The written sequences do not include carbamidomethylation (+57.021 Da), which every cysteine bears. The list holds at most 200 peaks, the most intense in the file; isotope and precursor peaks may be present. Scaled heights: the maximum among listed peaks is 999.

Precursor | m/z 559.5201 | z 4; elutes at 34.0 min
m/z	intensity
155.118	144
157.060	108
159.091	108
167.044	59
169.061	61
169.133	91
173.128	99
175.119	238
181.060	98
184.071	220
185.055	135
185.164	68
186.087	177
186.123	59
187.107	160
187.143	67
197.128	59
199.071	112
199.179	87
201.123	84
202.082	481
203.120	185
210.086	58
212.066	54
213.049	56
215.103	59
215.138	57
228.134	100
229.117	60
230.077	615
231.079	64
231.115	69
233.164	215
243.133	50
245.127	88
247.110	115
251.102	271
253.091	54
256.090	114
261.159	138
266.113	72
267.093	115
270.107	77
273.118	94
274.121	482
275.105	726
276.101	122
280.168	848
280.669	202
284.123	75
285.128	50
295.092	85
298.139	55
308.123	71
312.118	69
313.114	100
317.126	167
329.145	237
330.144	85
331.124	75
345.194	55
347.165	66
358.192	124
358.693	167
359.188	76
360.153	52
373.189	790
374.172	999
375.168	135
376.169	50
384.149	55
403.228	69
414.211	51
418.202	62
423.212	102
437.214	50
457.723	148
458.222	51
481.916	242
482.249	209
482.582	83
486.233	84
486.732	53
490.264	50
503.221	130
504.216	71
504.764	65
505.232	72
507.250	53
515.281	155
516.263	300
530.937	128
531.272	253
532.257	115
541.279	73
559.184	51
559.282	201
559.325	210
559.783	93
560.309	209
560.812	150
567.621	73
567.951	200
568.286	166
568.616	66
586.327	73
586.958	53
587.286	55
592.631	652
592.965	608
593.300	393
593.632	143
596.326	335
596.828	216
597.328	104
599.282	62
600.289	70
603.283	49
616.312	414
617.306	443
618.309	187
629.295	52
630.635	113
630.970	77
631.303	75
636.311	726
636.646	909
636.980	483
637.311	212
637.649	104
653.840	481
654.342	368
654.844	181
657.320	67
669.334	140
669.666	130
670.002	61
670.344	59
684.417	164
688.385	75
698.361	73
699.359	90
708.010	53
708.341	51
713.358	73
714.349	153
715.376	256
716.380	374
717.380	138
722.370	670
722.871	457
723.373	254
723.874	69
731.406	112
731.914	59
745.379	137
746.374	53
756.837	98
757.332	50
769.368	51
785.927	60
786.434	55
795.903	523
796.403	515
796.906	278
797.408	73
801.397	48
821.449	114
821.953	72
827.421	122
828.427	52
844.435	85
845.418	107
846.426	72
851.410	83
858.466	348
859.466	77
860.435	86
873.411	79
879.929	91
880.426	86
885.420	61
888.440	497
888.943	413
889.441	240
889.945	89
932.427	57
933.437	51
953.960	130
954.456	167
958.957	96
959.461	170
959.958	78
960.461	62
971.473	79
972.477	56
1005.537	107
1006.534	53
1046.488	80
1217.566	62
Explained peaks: 175.119 y1 +R | 280.168 y4++ +VRE | 596.326 y10++ | 653.840 y11++ +D | 722.370 y12++ +H | 481.916 y12+++ | 795.903 y13++ +F | 530.937 y13+++ | 888.440 y15++ +GQ | 592.631 y15+++ | 953.960 y16++ +M | 636.311 y16+++ | 669.334 y17+++ +V | 230.077 b2 +ND | 329.145 b3 +V | 714.349 y6-NH3 | 879.929 y15-NH3++ | 212.066 b2-H2O | 213.049 b2-NH3 | 312.118 b3-NH3 | 202.082 a2 | 317.126 int(MGQ) | 437.214 int(HDAL) | 231.079 b2 iso1 | 280.669 y4++ iso1 | 482.249 y12+++ iso1 | 482.582 y12+++ iso2 | 592.965 y15+++ iso1 | 593.300 y15+++ iso2 | 593.632 y15+++ iso3 | 596.828 y10++ iso1 | 597.328 y10++ iso2 | 636.646 y16+++ iso1 | 636.980 y16+++ iso2 | 637.311 y16+++ iso3 | 654.342 y11++ iso1 | 654.844 y11++ iso2 | 669.666 y17+++ iso1 | 670.002 y17+++ iso2 | 722.871 y12++ iso1 | 723.373 y12++ iso2 | 723.874 y12++ iso3 | 796.403 y13++ iso1 | 796.906 y13++ iso2 | 797.408 y13++ iso3 | 880.426 y15-NH3++ iso1 | 888.943 y15++ iso1 | 889.441 y15++ iso2 | 889.945 y15++ iso3 | 954.456 y16++ iso1
Interpretation: NDVMGQFHDALYLGDVRER [99%]
Mods: none
Theoretical neutral mass: 2234.0539 Da
Precursor error: -1.1 ppm
Measured neutral mass: 2234.051 Da
Order not shown by the fragments: N1-D2, G5-Q6, A10-D15, V16-E18

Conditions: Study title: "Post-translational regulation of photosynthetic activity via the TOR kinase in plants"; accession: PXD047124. Organism: Nicotiana benthamiana. Sample conditions: material: leaf; treatment: vehicle (DMSO). Enzyme used for proteolysis: trypsin. Note that the data were acquired on Q Exactive with HCD fragmentation.